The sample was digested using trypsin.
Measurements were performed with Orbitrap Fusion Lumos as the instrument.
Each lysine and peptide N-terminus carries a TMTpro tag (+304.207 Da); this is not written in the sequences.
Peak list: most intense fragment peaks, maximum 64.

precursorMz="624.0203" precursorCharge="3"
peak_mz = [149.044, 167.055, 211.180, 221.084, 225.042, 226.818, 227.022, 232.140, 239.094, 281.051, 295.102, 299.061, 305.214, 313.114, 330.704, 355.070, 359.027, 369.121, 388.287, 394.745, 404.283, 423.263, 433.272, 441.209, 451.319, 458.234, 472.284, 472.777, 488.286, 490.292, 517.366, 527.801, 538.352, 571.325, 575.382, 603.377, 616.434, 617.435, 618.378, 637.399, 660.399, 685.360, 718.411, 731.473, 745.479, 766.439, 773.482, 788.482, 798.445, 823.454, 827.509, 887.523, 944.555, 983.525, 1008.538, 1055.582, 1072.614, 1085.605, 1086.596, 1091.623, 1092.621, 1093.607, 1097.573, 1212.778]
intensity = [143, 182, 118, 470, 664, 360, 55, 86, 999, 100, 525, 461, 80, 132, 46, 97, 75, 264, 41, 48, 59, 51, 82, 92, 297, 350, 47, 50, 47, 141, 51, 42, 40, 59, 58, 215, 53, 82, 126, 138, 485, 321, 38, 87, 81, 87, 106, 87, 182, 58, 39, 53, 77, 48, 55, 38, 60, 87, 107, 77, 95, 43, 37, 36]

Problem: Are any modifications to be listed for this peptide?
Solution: Modifications to report: none.

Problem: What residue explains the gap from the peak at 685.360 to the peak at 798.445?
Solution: Gap: 113.085 | Match: leucine or isoleucine (L/I) | Residue mass: 113.084

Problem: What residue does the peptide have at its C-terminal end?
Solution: That is arginine (R).

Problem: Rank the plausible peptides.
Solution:
1. QGLGLNGQINIPEGR, confident, 99%

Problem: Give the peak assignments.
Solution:
b4: 660.399
y4: 458.234
y6: 685.360
b3: 603.377
y7: 798.445
b2: 490.292
b5: 773.482
y4-NH3: 441.209
y2: 232.140
b1: 433.272
whole tag: 305.214
b7: 944.555
b8: 1072.614
a3: 575.382
b6: 887.523
y9: 983.525
b2-H2O: 472.284
b8-NH3: 1055.582
y10: 1097.573

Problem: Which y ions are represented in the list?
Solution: y2, y4, y6, y7, y9 and y10.

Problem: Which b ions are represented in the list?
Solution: b1, b2, b3, b4, b5, b6, b7 and b8.

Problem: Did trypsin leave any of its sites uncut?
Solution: It has none.

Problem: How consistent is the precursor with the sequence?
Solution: The error is -0.1 ppm, given a calculated m/z of 624.0204.